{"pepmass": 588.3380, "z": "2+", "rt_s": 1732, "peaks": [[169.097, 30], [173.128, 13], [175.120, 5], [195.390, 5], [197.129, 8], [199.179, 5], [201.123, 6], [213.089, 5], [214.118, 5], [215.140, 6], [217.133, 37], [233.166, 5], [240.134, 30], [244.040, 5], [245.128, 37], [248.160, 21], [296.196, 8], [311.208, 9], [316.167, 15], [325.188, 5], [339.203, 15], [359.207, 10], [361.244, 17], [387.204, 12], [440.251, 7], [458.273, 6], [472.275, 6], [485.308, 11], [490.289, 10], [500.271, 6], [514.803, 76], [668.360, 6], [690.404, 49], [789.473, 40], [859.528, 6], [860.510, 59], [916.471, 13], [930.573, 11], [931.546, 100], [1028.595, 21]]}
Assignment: FPAAVTVQ(+0.98)ITK
Certainty: 99%
Modified residues: deamidation on Q8 | Calculated mass: 1174.6598 Da | Precursor mass error: +1.4 ppm | Share of listed intensity explained: 84% | Bonds covered: 8 of 10 | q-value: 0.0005 | Neutral mass: 1174.661 Da | Stretches of unproven order: T6-V7, T10-K11
Peak labels: {"y2": 248.160, "y3": 361.244, "y4": 490.289, "y6": 690.404, "y7": 789.473, "y8": 860.510, "y9": 931.546, "y10": 1028.595, "y10^2": 514.803, "b2": 245.128, "b3": 316.167, "b4": 387.204, "y4-H2O": 472.275, "a2": 217.133, "a4": 359.207, "int PA": 169.097, "int VT-CO": 173.128, "int IT-H2O": 197.129, "int VT": 201.123, "int IT": 215.140, "int PAA": 240.134, "int PAAV": 339.203, "int PAAVT": 440.251}

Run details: This sample is of Nicotiana benthamiana origin. Recorded for this sample: material: leaf; treatment: biotin labelling; extract: streptavidin enrichment of biotinylated proteins. The proteins had been digested by trypsin. Spectra were recorded on Q Exactive using HCD fragmentation.